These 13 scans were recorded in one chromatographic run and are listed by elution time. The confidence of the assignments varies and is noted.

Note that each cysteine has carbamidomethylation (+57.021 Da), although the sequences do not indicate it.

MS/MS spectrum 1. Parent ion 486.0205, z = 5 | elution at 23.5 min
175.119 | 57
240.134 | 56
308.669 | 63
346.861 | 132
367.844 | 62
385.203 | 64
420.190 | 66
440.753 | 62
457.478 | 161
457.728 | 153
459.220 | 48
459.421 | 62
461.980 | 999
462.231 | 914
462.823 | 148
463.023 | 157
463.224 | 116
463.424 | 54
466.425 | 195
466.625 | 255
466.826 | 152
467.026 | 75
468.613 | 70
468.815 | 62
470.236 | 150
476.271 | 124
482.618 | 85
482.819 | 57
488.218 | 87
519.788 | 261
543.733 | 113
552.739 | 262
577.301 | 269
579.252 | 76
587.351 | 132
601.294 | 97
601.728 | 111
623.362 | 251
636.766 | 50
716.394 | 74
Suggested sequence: RSPEPHDS[Phospho]SEADSAEKPTHIR 50%; alternatively RSPEPHDSS[Phospho]EADSAEKPTHIR 35%; alternatively RS[Phospho]PEPHDSSEADSAEKPTHIR 5%
Fragment annotation for the leading candidate: 175.119 = y1 +R; 623.362 = y5; 440.753 = y7^2 +EK; 476.271 = y8^2 +A; 519.788 = y9^2 +S; 346.861 = y9^3; 577.301 = y10^2 +D; 385.203 = y10^3; 470.236 = b4; 601.728 = b10^2; 488.218 = b9-H3PO4^2; 552.739 = b10-H3PO4^2; 466.425 = parent-H3PO4^5; 482.618 = parent-NH3^5; 466.625 = parent-H3PO4^5 M+1; 466.826 = parent-H3PO4^5 M+2; 467.026 = parent-H3PO4^5 M+3; 482.819 = parent-NH3^5 M+1

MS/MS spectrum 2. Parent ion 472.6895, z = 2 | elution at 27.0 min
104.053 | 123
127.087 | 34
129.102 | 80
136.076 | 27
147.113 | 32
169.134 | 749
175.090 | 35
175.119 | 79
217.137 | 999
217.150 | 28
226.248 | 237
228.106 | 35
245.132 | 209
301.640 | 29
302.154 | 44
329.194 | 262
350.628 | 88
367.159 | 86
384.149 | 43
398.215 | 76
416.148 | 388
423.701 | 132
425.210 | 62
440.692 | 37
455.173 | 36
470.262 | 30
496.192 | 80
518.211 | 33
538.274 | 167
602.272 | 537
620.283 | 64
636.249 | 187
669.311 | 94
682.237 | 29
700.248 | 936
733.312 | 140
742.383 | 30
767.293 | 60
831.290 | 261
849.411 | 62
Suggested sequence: LMGM[Oxidation]S[Phospho]PGR 99%
PTMs: oxidation on M4 and phosphorylation on S5
Calculated monoisotopic mass: 943.3657 Da
Fragment annotation: 175.119 = y1 +R; 329.194 = y3 +PG; 496.192 = y4 +S[Phospho]; 700.248 = y6 +GM[Oxidation]; 350.628 = y6^2; 831.290 = y7 +M; 416.148 = y7^2; 245.132 = b2 +LM; 302.154 = b3 +G; 398.215 = y4-H3PO4; 602.272 = y6-H3PO4; 636.249 = y6-CH4SO; 682.237 = y6-H2O; 301.640 = y6-H3PO4^2; 733.312 = y7-H3PO4; 767.293 = y7-CH4SO; 367.159 = y7-H3PO4^2; 384.149 = y7-CH4SO^2; 518.211 = b5-H3PO4; 217.137 = a2; 423.701 = parent-H3PO4^2; 440.692 = parent-CH4SO^2; 104.053 = imm(M)

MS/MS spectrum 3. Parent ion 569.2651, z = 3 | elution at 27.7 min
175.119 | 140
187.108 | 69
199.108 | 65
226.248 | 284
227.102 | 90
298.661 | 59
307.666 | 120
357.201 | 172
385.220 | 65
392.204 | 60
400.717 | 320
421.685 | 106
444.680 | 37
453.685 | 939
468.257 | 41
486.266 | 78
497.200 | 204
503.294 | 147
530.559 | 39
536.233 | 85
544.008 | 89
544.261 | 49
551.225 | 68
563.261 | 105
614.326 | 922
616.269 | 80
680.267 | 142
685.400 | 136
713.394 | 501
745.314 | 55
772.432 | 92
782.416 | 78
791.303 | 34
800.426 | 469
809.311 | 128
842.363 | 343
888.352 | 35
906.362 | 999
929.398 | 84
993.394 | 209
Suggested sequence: RIDTQVSPEEM[Oxidation]NDR 99%
PTMs: oxidation on M11
Calculated monoisotopic mass: 1704.7737 Da
Fragment annotation: 175.119 = y1 +R; 551.225 = y4 +M[Oxidation]ND; 680.267 = y5 +E; 809.311 = y6 +E; 906.362 = y7 +P; 453.685 = y7^2; 993.394 = y8 +S; 497.200 = y8^2; 385.220 = b3 +RID; 486.266 = b4 +T; 614.326 = b5 +Q; 307.666 = b5^2; 713.394 = b6 +V; 357.201 = b6^2; 800.426 = b7 +S; 400.717 = b7^2; 616.269 = y5-CH4SO; 745.314 = y6-CH4SO; 791.303 = y6-H2O; 842.363 = y7-CH4SO; 888.352 = y7-H2O; 421.685 = y7-CH4SO^2; 444.680 = y7-H2O^2; 929.398 = y8-CH4SO; 468.257 = b4-H2O; 298.661 = b5-H2O^2; 782.416 = b7-H2O; 392.204 = b7-NH3^2; 685.400 = a6; 772.432 = a7; 563.261 = parent-H2O^3; 187.108 = VS internal; 199.108 = PE-CO internal; 227.102 = PE internal

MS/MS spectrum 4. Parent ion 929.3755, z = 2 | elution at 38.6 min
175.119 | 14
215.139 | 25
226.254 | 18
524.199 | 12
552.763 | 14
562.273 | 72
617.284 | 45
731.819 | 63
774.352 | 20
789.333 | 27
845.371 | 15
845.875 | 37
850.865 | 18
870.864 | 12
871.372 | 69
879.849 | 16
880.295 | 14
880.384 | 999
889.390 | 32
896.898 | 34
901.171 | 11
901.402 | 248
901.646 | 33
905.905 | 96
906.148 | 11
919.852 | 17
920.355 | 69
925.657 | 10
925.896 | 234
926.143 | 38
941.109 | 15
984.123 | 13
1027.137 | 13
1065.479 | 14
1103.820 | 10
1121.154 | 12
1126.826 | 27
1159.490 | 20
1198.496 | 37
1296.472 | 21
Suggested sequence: S[Phospho]LDNDESSRPDWSNR 99%
PTMs: phosphorylation on S1
Calculated monoisotopic mass: 1856.7326 Da
Fragment annotation: 175.119 = y1 +R; 562.273 = y4 +WSN; 774.352 = y6 +PD; 552.763 = y9^2 +SSR; 617.284 = y10^2 +E; 731.819 = y12^2 +ND; 789.333 = y13^2 +D; 845.875 = y14^2 +L; 1296.472 = b11; 1198.496 = b11-H3PO4; 880.384 = parent-H3PO4^2

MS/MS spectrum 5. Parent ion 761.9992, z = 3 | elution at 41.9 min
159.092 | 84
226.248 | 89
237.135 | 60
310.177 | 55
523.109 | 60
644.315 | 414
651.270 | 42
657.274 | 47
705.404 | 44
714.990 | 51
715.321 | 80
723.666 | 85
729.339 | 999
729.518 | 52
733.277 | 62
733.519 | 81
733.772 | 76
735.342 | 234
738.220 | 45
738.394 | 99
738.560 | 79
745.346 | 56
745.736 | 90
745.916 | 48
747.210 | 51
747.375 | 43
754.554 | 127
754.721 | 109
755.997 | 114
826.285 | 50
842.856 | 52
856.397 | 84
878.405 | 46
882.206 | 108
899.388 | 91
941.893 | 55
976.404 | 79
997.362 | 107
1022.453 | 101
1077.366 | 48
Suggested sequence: AAAERS[Phospho]ESDFGARPNYSYGR 55%
Fragment annotation: 856.397 = y7; 644.315 = y11^2; 745.346 = y13^2 +SD; 997.362 = b9; 1022.453 = y18-H3PO4^2; 899.388 = b9-H3PO4; 729.339 = parent-H3PO4^3; 755.997 = parent-H2O^3

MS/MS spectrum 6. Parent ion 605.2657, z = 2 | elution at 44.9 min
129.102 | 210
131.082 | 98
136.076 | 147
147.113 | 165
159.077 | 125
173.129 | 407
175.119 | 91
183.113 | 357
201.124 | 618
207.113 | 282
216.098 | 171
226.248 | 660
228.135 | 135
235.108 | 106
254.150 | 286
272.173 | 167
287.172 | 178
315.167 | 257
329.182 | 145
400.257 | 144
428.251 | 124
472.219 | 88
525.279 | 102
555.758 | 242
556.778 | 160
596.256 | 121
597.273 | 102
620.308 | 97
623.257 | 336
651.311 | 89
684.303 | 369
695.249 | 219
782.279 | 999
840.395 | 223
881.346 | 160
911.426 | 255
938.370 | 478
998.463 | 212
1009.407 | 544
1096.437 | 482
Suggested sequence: ISAGVSSM[Oxidation]S[Phospho]FK 70%; alternatively ISAGVSS[Phospho]M[Oxidation]SFK 30%
Fragment annotation for the leading candidate: 147.113 = y1 +K; 695.249 = y5; 782.279 = y6 +S; 881.346 = y7 +V; 938.370 = y8 +G; 1009.407 = y9 +A; 1096.437 = y10 +S; 201.124 = b2 +IS; 329.182 = b4 +AG; 428.251 = b5 +V; 129.102 = y1-H2O; 597.273 = y5-H3PO4; 684.303 = y6-H3PO4; 840.395 = y8-H3PO4; 911.426 = y9-H3PO4; 998.463 = y10-H3PO4; 183.113 = b2-H2O; 254.150 = b3-H2O; 173.129 = a2; 400.257 = a5; 596.256 = parent-H2O^2; 131.082 = SA-CO internal; 159.077 = SA internal; 216.098 = SAG internal; 228.135 = AGV internal; 315.167 = SAGV internal

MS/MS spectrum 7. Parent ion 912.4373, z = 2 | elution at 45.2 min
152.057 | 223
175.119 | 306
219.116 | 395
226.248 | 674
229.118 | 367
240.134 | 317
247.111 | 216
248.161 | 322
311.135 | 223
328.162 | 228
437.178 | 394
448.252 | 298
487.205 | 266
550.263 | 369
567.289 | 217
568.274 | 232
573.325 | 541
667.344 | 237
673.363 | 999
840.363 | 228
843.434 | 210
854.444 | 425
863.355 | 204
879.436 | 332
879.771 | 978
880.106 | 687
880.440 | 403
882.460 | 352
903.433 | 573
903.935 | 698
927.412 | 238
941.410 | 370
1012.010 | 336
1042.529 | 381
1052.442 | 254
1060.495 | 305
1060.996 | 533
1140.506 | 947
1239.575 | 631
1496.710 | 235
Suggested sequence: QAQGSIVAQTS[Phospho]PGASSVR 90%
PTMs: phosphorylation on S11
Calculated monoisotopic mass: 1822.8575 Da
Fragment annotation: 175.119 = y1 +R; 448.252 = y4 +SSV; 673.363 = y7 +PGA; 840.363 = y8 +S[Phospho]; 941.410 = y9 +T; 1140.506 = y11 +AQ; 1239.575 = y12 +V; 1496.710 = y15 +GSI; 328.162 = b3 +QAQ; 843.434 = y9-H3PO4; 1052.442 = y10-NH3; 1042.529 = y11-H3PO4; 311.135 = b3-NH3; 567.289 = b6-H2O; 568.274 = b6-NH3; 667.344 = b7-NH3; 903.433 = parent-H2O^2; 903.935 = parent-H2O^2 M+1

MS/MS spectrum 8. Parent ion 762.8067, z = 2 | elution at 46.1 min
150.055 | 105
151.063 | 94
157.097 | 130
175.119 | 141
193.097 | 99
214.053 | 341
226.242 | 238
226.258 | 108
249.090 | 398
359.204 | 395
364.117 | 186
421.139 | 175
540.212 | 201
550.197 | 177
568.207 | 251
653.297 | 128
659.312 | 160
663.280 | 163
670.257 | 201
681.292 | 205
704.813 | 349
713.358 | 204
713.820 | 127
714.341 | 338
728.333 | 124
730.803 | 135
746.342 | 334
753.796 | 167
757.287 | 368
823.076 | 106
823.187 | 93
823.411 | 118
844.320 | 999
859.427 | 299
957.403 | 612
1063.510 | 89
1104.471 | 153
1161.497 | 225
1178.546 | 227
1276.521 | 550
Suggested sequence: TM[Oxidation]DGFLSSGSS[Phospho]PSR 90%; alternatively TM[Oxidation]DGFLSSGS[Phospho]SPSR 10%
PTMs: oxidation on M2 and phosphorylation on S11
Calculated monoisotopic mass: 1523.5963 Da
Fragment annotation for the leading candidate: 175.119 = y1 +R; 359.204 = y3 +PS; 670.257 = y6 +GSS[Phospho]; 757.287 = y7 +S; 844.320 = y8 +S; 957.403 = y9 +L; 1104.471 = y10 +F; 1161.497 = y11 +G; 1276.521 = y12 +D; 249.090 = b2 +TM[Oxidation]; 364.117 = b3 +D; 421.139 = b4 +G; 568.207 = b5 +F; 681.292 = b6 +L; 659.312 = y7-H3PO4; 746.342 = y8-H3PO4; 859.427 = y9-H3PO4; 1063.510 = y11-H3PO4; 1178.546 = y12-H3PO4; 550.197 = b5-H2O; 663.280 = b6-H2O; 540.212 = a5; 653.297 = a6; 713.820 = parent-H3PO4^2; 730.803 = parent-CH4SO^2; 753.796 = parent-H2O^2

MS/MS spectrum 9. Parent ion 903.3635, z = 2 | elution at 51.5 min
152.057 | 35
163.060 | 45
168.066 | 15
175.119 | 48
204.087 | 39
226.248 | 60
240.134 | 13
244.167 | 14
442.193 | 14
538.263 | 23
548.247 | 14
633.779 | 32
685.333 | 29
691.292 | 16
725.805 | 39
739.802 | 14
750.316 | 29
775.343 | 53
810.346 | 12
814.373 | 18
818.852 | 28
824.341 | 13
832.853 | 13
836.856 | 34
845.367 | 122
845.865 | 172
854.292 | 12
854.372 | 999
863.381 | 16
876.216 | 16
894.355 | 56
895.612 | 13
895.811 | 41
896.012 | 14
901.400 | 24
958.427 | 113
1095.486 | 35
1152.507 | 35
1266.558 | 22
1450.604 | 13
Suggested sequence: ASVS[Phospho]DNGHGSEFSFER 99%
PTMs: phosphorylation on S4
Calculated monoisotopic mass: 1804.7054 Da
Fragment annotation: 175.119 = y1 +R; 538.263 = y4 +SFE; 685.333 = y5 +F; 814.373 = y6 +E; 901.400 = y7 +S; 958.427 = y8 +G; 1095.486 = y9 +H; 548.247 = y9^2; 1152.507 = y10 +G; 1266.558 = y11 +N; 633.779 = y11^2; 691.292 = y12^2 +D; 1450.604 = y13-H3PO4; 725.805 = y13-H3PO4^2; 775.343 = y14-H3PO4^2; 818.852 = y15-H3PO4^2; 240.134 = b3-H2O; 442.193 = b5-H3PO4; 750.316 = b8-H3PO4; 854.372 = parent-H3PO4^2; 894.355 = parent-H2O^2

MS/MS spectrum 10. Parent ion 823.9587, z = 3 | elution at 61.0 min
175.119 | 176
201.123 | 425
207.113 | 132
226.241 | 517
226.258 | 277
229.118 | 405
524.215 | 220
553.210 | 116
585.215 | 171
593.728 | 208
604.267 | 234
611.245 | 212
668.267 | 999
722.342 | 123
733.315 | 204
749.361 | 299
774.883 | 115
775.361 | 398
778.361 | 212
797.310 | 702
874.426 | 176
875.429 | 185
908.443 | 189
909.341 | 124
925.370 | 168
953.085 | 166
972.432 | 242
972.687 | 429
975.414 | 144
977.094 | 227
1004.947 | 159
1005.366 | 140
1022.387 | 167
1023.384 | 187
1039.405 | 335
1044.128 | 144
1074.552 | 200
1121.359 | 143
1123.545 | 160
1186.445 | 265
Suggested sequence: FS[Phospho]FDGSGNDNYM[Oxidation]NQEGSSM[Oxidation]DR 60%; alternatively FSFDGS[Phospho]GNDNYM[Oxidation]NQEGSSM[Oxidation]DR 40%
Protein match: Sucrose-phosphate synthase 1 (SPS1, Q94BT0)
Fragment annotation for the leading candidate: 175.119 = y1 +R; 524.215 = y4 +SM[Oxidation]D; 611.245 = y5 +S; 668.267 = y6 +G; 797.310 = y7 +E; 925.370 = y8 +Q; 1039.405 = y9 +N; 1186.445 = y10 +M[Oxidation]; 593.728 = y10^2; 1121.359 = b10; 604.267 = y6-CH4SO; 733.315 = y7-CH4SO; 975.414 = y9-CH4SO; 1022.387 = y9-NH3; 585.215 = y10-NH3^2; 909.341 = b9-H3PO4; 1023.384 = b10-H3PO4; 553.210 = YM[Oxidation]NQ internal

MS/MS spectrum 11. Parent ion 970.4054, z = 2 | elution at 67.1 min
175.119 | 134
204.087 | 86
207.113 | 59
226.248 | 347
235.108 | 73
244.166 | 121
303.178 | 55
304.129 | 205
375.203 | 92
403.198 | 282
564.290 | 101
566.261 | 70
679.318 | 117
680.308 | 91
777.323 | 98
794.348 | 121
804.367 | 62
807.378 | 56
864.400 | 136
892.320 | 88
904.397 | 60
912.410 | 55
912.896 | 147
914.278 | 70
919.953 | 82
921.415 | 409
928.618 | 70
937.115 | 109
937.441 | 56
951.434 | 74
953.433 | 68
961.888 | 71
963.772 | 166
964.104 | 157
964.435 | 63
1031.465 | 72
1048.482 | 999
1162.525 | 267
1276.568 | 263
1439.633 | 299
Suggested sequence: SFS[Phospho]VYNNPSGQDNFQR 98%
PTMs: phosphorylation on S3
Calculated monoisotopic mass: 1938.7898 Da
Fragment annotation: 175.119 = y1 +R; 303.178 = y2 +Q; 564.290 = y4 +NF; 679.318 = y5 +D; 807.378 = y6 +Q; 864.400 = y7 +G; 951.434 = y8 +S; 1048.482 = y9 +P; 1162.525 = y10 +N; 1276.568 = y11 +N; 1439.633 = y12 +Y; 235.108 = b2 +SF; 892.320 = b7; 1031.465 = y9-NH3; 804.367 = y14-H3PO4^2; 304.129 = b3-H3PO4; 403.198 = b4-H3PO4; 566.261 = b5-H3PO4; 680.308 = b6-H3PO4; 794.348 = b7-H3PO4; 207.113 = a2; 921.415 = parent-H3PO4^2; 961.888 = parent-NH3^2

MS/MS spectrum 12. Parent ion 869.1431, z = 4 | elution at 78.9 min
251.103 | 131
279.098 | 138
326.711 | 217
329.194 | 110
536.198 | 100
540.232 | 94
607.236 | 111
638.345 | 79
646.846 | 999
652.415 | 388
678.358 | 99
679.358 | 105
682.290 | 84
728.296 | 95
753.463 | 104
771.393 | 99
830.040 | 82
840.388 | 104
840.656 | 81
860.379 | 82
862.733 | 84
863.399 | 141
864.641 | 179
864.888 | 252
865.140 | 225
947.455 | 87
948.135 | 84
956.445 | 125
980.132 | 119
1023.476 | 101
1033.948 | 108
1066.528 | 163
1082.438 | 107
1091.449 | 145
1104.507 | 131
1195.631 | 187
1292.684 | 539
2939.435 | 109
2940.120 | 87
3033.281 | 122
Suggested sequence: YDQEAGSSSHS[Phospho]LPSGSSSHSLPPTEDTPLLGPR 20%; alternatively YDQEAGSSS[Phospho]HSLPSGSSSHSLPPTEDTPLLGPR 20%; alternatively YDQEAGS[Phospho]SSHSLPSGSSSHSLPPTEDTPLLGPR 20%; alternatively YDQEAGSS[Phospho]SHSLPSGSSSHSLPPTEDTPLLGPR 20%
Protein match: Amino acid transporter AVT3A (AVT3A, Q9FKY3)
Fragment annotation for the leading candidate: 329.194 = y3 +GPR; 652.415 = y6 +PLL; 326.711 = y6^2; 753.463 = y7 +T; 1195.631 = y11; 1292.684 = y12 +P; 646.846 = y12^2; 1066.528 = y21^2; 956.445 = y28^3; 980.132 = y29^3 +A; 279.098 = b2 +YD; 536.198 = b4 +QE; 607.236 = b5 +A; 1091.449 = b21^2; 1082.438 = b21-H2O^2; 251.103 = a2; 864.641 = parent-H2O^4; 864.888 = parent-NH3^4; 540.232 = PPTED internal; 865.140 = parent-NH3^4 M+1

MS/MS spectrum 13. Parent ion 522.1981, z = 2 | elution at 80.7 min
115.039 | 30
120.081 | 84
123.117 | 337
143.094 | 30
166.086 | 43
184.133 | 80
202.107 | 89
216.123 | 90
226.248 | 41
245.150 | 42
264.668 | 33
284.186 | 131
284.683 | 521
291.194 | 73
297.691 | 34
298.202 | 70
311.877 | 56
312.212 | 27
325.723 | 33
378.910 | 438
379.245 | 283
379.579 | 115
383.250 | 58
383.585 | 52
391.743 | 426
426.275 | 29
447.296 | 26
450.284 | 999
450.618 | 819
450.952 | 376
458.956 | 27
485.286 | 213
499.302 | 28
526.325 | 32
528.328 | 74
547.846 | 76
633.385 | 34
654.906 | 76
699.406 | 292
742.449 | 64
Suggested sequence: GGFAYSS[Phospho]QF 40%; alternatively GGFAYS[Phospho]SQF 15%
Fragment annotation for the leading candidate: 166.086 = y1 +F; 120.081 = imm(F)

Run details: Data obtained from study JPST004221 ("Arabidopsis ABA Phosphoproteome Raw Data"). Material from Arabidopsis thaliana was analysed. Conditions of this sample: strain: Col-0; genotype: wild type; material: shoot; treatment: abscisic acid (ABA); dose: 50 µM; time: 90 min; extract: phosphopeptide enrichment (HAMMOC). Proteins were digested with trypsin. MS instrument: Q Exactive | fragmentation: HCD.